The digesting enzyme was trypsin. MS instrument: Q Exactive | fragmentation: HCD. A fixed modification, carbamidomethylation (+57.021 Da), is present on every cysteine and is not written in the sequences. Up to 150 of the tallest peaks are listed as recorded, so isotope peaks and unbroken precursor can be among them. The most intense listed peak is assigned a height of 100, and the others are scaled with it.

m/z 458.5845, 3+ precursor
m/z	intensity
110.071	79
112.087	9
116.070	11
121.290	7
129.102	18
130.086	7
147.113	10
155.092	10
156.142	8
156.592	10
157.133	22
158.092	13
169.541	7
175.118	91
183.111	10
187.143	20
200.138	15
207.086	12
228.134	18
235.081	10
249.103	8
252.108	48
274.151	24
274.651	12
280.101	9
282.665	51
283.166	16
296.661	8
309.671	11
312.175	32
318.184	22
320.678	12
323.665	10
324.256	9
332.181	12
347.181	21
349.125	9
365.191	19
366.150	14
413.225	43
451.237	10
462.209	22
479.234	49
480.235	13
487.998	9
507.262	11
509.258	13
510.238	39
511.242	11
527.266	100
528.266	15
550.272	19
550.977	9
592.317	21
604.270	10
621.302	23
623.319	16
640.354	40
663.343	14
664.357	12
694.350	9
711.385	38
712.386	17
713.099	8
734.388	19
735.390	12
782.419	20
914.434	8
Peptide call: INHNIAALNTHR
ID confidence: secure, 99%
Modifications: none
Elemental formula: C58H96N22O17
Share of listed intensity explained: 67%
Order not shown by the fragments: I1-N2
Assignments:
mz,ion
527.266,y4
175.118,y1
110.071,immonium H
479.234,b4
252.108,int NH
413.225,y3
640.354,y5
510.238,y4-NH3
711.385,y6
312.175,y2
462.209,b4-NH3
347.181,b3-H2O
592.317,b5
782.419,y7
365.191,b3
734.388,b7
228.134,b2
712.386,y6 iso1
623.319,y5-NH3
200.138,a2
528.266,y4 iso1
366.150,int NHN
480.235,b4 iso1
158.092,y1-NH3
509.258,y4-H2O
735.390,b7 iso1
332.181,b6(2+)
320.678,y5(2+)
511.242,y4-NH3 iso1
156.592,y2(2+)
323.665,b6-NH3(2+)
451.237,a4
112.087,immonium R-NH3
296.661,b5(2+)